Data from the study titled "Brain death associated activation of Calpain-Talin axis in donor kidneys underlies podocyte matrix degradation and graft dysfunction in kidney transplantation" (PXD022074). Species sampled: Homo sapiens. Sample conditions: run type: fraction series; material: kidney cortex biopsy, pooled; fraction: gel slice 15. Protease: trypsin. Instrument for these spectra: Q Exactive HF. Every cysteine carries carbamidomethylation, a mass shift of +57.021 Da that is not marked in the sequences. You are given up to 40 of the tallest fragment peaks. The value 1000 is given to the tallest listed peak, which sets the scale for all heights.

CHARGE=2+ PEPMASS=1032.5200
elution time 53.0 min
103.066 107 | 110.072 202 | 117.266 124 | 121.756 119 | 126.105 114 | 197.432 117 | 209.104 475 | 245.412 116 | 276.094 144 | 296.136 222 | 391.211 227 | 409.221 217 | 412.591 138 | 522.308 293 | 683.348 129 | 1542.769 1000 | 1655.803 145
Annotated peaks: 110.072 (H immonium); 209.104 (b2); 296.136 (b3); 391.211 (b4-H2O); 409.221 (b4); 522.308 (b5); 1542.769 (y14); 1655.803 (y15)
Top candidate: AHSLLPVDDAINGLSEEQR - 60%; else anything else - 40%